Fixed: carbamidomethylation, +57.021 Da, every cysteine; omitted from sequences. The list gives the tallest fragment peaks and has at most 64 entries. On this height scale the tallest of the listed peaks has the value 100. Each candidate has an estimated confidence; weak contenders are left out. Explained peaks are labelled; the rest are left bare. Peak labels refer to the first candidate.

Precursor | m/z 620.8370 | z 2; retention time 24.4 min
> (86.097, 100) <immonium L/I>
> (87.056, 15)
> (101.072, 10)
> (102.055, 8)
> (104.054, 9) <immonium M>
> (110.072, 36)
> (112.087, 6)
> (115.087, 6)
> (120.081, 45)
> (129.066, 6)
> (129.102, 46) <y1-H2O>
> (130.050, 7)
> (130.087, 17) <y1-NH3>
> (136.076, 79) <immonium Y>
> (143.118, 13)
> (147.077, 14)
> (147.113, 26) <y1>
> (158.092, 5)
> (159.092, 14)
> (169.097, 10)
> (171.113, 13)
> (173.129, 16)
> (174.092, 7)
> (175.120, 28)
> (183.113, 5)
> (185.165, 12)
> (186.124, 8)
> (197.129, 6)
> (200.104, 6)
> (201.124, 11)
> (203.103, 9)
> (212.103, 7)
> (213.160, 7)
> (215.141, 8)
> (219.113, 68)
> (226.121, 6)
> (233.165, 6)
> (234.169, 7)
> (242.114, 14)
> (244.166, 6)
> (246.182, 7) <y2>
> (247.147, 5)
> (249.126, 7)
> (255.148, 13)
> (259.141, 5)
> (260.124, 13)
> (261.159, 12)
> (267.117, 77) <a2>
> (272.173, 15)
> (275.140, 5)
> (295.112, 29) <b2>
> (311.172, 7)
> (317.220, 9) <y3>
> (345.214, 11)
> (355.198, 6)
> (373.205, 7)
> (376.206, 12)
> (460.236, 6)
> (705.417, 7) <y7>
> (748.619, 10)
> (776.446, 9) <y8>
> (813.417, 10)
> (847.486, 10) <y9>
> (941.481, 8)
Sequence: YMVAASSTLAVK
Chance of being right: 99%
Modifications: none | Chemical formula: C55H93N13O17S | Intensity explained: 42% | Cleavages seen: 7 of 11 | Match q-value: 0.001 | Protein match: S-adenosylmethionine decarboxylase/ornithine decarboxylase (PF3D7_1033100, Q8IJ77) | Residues: 1130-1141 | Protein's organism: Plasmodium falciparum | Order taken from the database: Y1-M2, S6-L9

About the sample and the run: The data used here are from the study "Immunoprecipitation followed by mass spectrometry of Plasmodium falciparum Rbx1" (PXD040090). Taxonomy: Plasmodium falciparum 3D7. Conditions of this sample: genotype: episomal PfRbx1-myc expression; treatment: Myc-Trap immunoprecipitation; extract: anti-Myc immunoprecipitate eluate. The proteins underwent trypsin digestion. Data were collected with HCD fragmentation on Q Exactive HF.